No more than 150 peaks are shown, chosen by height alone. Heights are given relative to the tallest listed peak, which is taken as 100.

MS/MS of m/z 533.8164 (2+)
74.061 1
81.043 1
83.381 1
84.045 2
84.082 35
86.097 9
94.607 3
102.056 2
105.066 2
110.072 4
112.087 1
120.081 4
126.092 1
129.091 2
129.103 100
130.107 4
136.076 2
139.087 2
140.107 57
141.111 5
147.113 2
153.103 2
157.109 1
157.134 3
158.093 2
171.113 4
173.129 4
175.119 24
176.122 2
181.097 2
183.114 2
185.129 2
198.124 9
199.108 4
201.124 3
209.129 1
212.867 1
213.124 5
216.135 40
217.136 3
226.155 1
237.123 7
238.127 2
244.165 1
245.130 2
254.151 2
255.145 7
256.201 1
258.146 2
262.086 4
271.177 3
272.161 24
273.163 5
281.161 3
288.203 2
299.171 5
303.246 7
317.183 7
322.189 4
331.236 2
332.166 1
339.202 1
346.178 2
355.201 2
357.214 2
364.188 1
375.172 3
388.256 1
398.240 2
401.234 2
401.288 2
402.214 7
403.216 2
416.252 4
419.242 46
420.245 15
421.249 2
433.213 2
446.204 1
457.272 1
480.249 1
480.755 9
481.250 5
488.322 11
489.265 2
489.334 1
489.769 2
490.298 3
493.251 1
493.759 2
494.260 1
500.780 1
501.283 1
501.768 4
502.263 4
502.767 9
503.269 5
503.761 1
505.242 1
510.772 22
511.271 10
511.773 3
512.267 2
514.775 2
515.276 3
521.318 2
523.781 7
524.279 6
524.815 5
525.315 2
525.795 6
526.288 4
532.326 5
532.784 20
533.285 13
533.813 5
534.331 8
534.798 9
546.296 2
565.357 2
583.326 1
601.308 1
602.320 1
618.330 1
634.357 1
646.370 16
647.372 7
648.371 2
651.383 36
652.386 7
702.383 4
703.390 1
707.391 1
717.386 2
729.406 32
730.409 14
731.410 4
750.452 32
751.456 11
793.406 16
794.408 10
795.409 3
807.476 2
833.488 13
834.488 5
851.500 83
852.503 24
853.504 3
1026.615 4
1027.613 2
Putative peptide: SKTVYSILR
ID confidence: 0.99
Mods: none
Error: +0.0 ppm
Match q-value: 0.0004
Source protein: Eukaryotic translation initiation factor 2 subunit 1 (EIF2S1, P05198)
Organism: Homo sapiens
Neutral mass: 1065.618 Da
Matched peaks:
m/z 851.500: y7
m/z 216.135: b2
m/z 651.383: y5
m/z 84.082: K-NH3 immonium
m/z 750.452: y6
m/z 175.119: y1
m/z 852.503: y7 iso1
m/z 833.488: y7-H2O
m/z 488.322: y4
m/z 751.456: y6 iso1
m/z 198.124: b2-H2O
m/z 86.097: L/I immonium
m/z 652.386: y5 iso1
m/z 317.183: b3
m/z 299.171: b3-H2O
m/z 524.815: precursor-H2O(2+)
m/z 834.488: y7-H2O iso1
m/z 416.252: b4
m/z 199.108: b2-NH3
m/z 217.136: b2 iso1
m/z 490.298: y8(2+)
m/z 853.504: y7 iso2
m/z 271.177: y2-NH3
m/z 398.240: b4-H2O
m/z 136.076: Y immonium
m/z 525.315: precursor-H2O(2+) iso1
m/z 158.093: y1-NH3
m/z 288.203: y2
m/z 401.288: y3
m/z 346.178: internal-TVY-H2O
m/z 176.122: y1 iso1
m/z 634.357: y5-NH3
m/z 74.061: T immonium
m/z 388.256: a4
m/z 157.109: y1-H2O
m/z 112.087: R-NH3 immonium
m/z 364.188: internal-TVY

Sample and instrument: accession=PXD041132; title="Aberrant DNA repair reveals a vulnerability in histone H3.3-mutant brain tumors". The sample originates from Homo sapiens. Conditions of this sample: strain: U2OS; material: cells (histone gel bands from total extract). Digestion enzyme: trypsin. How were the spectra acquired? On Q Exactive HF, using HCD.